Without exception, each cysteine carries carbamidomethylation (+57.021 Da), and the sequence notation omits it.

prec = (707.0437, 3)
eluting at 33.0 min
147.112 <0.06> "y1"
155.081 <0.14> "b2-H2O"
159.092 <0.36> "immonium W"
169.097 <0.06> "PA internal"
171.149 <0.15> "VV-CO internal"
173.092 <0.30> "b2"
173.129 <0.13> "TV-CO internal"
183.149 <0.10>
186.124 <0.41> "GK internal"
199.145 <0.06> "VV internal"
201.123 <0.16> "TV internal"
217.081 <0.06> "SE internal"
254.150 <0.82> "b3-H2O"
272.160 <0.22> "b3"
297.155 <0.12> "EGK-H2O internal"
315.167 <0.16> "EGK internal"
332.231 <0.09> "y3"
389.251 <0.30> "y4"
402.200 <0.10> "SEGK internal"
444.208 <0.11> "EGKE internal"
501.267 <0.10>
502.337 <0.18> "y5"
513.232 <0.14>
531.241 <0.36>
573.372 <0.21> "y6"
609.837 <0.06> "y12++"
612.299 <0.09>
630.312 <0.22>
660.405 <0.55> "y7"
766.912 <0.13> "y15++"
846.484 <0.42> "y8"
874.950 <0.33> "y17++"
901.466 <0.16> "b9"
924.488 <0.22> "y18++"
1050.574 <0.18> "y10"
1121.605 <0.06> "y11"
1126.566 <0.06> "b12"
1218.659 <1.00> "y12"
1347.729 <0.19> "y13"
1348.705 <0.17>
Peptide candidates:
- ATVVSEGKEPAGFWSALGGKK - firm, 99%
Monoisotopic mass: 2118.1110 Da; Precursor error: -0.8 ppm; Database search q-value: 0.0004; Protein match: Gelsolin (LOC106584171, A0A1S3PAL0); Protein positions: 573-593; Organism: Salmo salar; Neutral mass: 2118.109 Da; Order taken from the database: A1-T2, S5-E6, G7-K8, G19-K20

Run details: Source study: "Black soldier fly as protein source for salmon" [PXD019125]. The specimen is from Salmo salar. Recorded for this sample: material: skin mucus; time: 7 weeks of feeding. Proteolysis: trypsin. Tandem mass spectra were obtained on Q Exactive by means of HCD fragmentation.